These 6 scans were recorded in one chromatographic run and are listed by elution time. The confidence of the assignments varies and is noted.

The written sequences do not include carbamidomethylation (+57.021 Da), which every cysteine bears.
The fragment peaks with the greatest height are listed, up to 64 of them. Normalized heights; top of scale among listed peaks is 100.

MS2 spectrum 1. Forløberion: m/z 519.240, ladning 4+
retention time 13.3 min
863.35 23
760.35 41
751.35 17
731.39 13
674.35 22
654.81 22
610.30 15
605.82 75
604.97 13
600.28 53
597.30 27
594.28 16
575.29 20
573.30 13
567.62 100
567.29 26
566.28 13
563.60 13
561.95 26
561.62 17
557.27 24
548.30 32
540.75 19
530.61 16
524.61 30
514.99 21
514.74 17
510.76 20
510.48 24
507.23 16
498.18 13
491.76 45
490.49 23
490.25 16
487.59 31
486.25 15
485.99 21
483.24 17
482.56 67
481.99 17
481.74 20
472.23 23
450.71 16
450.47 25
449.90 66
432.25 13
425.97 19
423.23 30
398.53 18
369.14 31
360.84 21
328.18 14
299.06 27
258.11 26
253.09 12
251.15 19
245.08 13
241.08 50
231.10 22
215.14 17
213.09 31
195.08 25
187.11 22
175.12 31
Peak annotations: 175.12 is y1; 231.10 is a2; 241.08 is b2-H2O; 360.84 is y8+++; 369.14 is b3-H2O; 398.53 is y9+++; 423.23 is y7-H3PO4++; 432.25 is y3; 472.23 is y7++; 482.56 is y11+++; 491.76 is y8-H3PO4++; 498.18 is b4-H2O; 514.74 is p-H2O++++; 514.99 is p-NH3++++; 540.75 is y8++; 548.30 is y9-H3PO4++; 597.30 is y9++; 605.82 is y10-H3PO4++; 654.81 is y10++; 674.35 is y11-H3PO4++; 863.35 is b7-H2O
Call: EEQELHDIHSTRS[+79.9663]KER
Estimated confidence: 0.45
Alternatives: EEQELHDIHS[+79.9663]TRSKER [0.25]; EEQELHDIHST[+79.9663]RSKER [0.20]

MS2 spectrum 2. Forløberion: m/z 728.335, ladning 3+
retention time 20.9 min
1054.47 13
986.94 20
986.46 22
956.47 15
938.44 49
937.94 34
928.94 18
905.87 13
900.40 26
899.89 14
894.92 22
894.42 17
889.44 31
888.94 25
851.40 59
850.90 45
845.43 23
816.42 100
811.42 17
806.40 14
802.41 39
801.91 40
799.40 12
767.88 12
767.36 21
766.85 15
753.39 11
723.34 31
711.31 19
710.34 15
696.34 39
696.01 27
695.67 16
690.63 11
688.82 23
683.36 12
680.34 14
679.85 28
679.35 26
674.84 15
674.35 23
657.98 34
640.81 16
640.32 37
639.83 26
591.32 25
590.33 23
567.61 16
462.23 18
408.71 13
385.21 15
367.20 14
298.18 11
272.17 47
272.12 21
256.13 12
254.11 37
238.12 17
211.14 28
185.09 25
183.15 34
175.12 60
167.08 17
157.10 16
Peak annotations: 157.10 is internal PS-CO; 167.08 is internal PS-H2O; 175.12 is y1; 183.15 is a2; 185.09 is internal PS; 211.14 is b2; 238.12 is internal SPA-H2O; 254.11 is internal PSS-H2O; 256.13 is internal SPA; 272.12 is internal PSS; 298.18 is b3; 367.20 is b4-H2O; 385.21 is b4; 408.71 is y7++; 462.23 is y4; 590.33 is y5; 591.32 is y11-H3PO4++; 690.63 is y19+++; 695.67 is p-H3PO4+++; 696.01 is p-H3PO4+++ iso1; 696.34 is p-H3PO4+++ iso2; 723.34 is y13-H3PO4++; 766.85 is y14-H3PO4++; 799.40 is y7-NH3; 806.40 is b9-H3PO4; 816.42 is y7; 850.90 is y16-H3PO4++; 851.40 is y16-H3PO4++ iso1; 894.42 is y17-H3PO4++; 894.92 is y17-H3PO4++ iso1; 899.89 is y16++; 937.94 is y18-H3PO4++; 938.44 is y18-H3PO4++ iso1; 956.47 is y9-H3PO4; 986.46 is y19-H3PO4++
Call: LPSSPASPS[+79.9663]PKGT[+79.9663]PEKASER
Estimated confidence: 0.80
Alternatives: LPSSPAS[+79.9663]PSPKGT[+79.9663]PEKASER [0.15]

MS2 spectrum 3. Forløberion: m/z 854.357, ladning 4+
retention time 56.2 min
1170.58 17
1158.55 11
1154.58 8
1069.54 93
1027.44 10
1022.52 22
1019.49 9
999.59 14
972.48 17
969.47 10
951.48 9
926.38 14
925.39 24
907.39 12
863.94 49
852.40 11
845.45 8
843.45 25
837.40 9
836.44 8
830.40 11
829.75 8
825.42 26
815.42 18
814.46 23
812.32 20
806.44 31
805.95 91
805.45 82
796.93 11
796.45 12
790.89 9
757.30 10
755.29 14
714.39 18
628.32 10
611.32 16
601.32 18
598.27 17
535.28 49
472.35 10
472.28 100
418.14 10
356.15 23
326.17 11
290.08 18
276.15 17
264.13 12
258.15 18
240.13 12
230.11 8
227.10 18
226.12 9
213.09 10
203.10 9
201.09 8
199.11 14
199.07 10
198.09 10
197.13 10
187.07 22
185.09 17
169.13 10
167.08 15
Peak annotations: 198.09 is b3-H2O; 258.15 is y2-H2O; 276.15 is y2; 326.17 is internal EPV; 356.15 is internal PEE; 418.14 is internal CEQ; 472.28 is y4; 535.28 is y9++; 598.27 is internal PEELE; 601.32 is y5; 714.39 is y6; 755.29 is b8-H3PO4; 812.32 is b9-H3PO4; 843.45 is y7; 925.39 is b10-H3PO4; 972.48 is y8; 1069.54 is y9; 1170.58 is y10
Call: GSAES[+79.9663]PDEGITTTEGEGECEQTPEELEPVEK
Estimated confidence: 0.80
Alternatives: GS[+79.9663]AESPDEGITTTEGEGECEQTPEELEPVEK [0.10]

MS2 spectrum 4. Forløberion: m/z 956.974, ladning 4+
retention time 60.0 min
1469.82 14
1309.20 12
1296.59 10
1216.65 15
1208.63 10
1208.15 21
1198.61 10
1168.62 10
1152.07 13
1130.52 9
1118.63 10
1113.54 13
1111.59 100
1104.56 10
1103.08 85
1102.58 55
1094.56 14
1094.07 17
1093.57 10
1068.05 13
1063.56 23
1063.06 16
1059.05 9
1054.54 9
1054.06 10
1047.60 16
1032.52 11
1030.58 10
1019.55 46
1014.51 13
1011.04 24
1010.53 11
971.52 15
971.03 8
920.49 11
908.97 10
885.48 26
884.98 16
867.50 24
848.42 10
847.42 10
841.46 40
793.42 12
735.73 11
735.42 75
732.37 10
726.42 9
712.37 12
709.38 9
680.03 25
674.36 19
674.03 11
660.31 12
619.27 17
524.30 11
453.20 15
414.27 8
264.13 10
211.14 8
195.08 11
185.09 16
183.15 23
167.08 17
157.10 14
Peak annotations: 414.27 is b4; 524.30 is y10++; 660.31 is b6-H2O; 726.42 is y14-H2O++; 735.42 is y14++; 1030.58 is y10-NH3; 1032.52 is b10-H3PO4; 1047.60 is y10; 1059.05 is y20++; 1118.63 is y11; 1130.52 is b10; 1198.61 is y23-H2O++; 1216.65 is b12-H3PO4; 1296.59 is b12-H2O; 1469.82 is y14
Call: IAKTPS[+79.9663]PPEEPSPLPSPTAS[+79.9663]PNHTLAPASPAPVRPR
Estimated confidence: 0.20
Alternatives: IAKTPS[+79.9663]PPEEPS[+79.9663]PLPSPTASPNHTLAPASPAPVRPR [0.20]; IAKTPS[+79.9663]PPEEPSPLPS[+79.9663]PTASPNHTLAPASPAPVRPR [0.10]

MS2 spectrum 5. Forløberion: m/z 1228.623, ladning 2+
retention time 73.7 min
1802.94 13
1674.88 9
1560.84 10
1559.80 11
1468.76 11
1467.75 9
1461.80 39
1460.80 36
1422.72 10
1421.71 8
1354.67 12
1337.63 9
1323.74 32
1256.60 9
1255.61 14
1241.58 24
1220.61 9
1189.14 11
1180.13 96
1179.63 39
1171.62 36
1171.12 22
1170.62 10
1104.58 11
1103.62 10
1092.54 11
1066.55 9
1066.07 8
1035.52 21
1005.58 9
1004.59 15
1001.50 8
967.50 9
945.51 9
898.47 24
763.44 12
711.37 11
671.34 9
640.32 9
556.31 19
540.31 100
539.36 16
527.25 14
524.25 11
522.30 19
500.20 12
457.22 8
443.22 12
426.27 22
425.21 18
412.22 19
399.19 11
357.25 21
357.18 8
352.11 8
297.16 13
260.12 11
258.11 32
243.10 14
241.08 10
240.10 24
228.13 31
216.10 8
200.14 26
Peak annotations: 200.14 is a2; 216.10 is internal SQ; 228.13 is b2; 297.16 is b3-H2O; 357.18 is internal IEN; 357.25 is y3; 425.21 is b4-H2O; 426.27 is y4-H3PO4; 443.22 is b4; 457.22 is internal VHGY; 524.25 is y4; 539.36 is y5-H3PO4; 556.31 is b5; 711.37 is y12++; 763.44 is y7-H3PO4; 898.47 is b8; 1001.50 is b18-H3PO4++; 1004.59 is y9-H3PO4; 1035.52 is b9; 1066.07 is y19-H3PO4++; 1092.54 is b10; 1179.63 is p-H3PO4++; 1180.13 is p-H3PO4++ iso1; 1255.61 is b11; 1323.74 is y12-H3PO4; 1337.63 is b12-NH3; 1354.67 is b12; 1421.71 is y12; 1422.72 is y12 iso1; 1460.80 is y13-H3PO4; 1461.80 is y13-H3PO4 iso1; 1467.75 is b13; 1468.76 is b13 iso1; 1802.94 is y16-H3PO4
Call: NLSQIENVHGYVLQSHIS[+79.9663]PLK
Estimated confidence: 0.99
PTMs: phosphorylation on S18 | Bonds covered: 11 of 20 | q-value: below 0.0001 | Stretches of unproven order: N1-L2, S3-Q4, E6-V8, Q14-I17, P19-K21

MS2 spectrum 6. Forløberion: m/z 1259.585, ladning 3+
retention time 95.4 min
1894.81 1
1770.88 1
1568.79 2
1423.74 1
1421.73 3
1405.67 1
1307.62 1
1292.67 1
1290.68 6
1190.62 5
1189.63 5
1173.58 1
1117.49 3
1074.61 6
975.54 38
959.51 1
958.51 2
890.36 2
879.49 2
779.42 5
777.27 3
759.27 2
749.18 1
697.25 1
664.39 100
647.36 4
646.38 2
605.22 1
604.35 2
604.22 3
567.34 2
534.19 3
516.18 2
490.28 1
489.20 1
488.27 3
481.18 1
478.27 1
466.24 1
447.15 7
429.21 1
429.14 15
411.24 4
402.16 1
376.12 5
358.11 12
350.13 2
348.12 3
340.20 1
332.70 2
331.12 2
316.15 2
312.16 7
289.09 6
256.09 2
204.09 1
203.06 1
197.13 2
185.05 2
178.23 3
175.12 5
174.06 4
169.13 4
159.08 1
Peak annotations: 159.08 is internal SA; 169.13 is internal VP-CO; 174.06 is b1; 175.12 is y1; 185.05 is internal DS-H2O; 197.13 is internal VP; 203.06 is internal DS; 289.09 is b2; 312.16 is internal DVP; 316.15 is internal LSD; 331.12 is internal SQD; 332.70 is y6++; 348.12 is a3; 350.13 is internal SDF; 358.11 is b3-H2O; 376.12 is b3; 402.16 is internal ASQD; 411.24 is y3; 429.14 is b4-H2O; 447.15 is b4; 488.27 is y9++; 490.28 is internal PGVVH; 516.18 is b5-H2O; 534.19 is b5; 567.34 is y5; 647.36 is y6-NH3; 664.39 is y6; 759.27 is b7-H2O; 777.27 is b7; 779.42 is y7; 890.36 is b8; 958.51 is y9-NH3; 975.54 is y9; 1074.61 is y10; 1117.49 is b10; 1189.63 is y11; 1290.68 is y12; 1421.73 is y13; 1568.79 is y14
Call: [+42.0106]-MDSASQDINLNS[+79.9663]PNKGVLSDFMTDVPVDPGVVHR
Estimated confidence: 0.85
Alternatives: [+42.0106]-MDSASQDINLNSPNKGVLS[+79.9663]DFMTDVPVDPGVVHR [0.15]
PTMs: acetylation on the N-terminus and phosphorylation on S12 | Bonds covered: 19 of 33 | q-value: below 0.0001 | Stretches of unproven order: Q6-D7, N9-L10, N11-D20, P26-V27, G30-V31, V32-H33

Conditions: The specimen is from Mus musculus. Sample details: strain: C57; material: sensorimotor cortex homogenate; treatment: monomeric alpha-synuclein (control); time: 3 months post-injection; extract: phosphopeptide enrichment (PolyMAC). The enzyme used for digestion was trypsin. The measurements used Orbitrap Fusion Lumos as the mass spectrometer and HCD for fragmentation.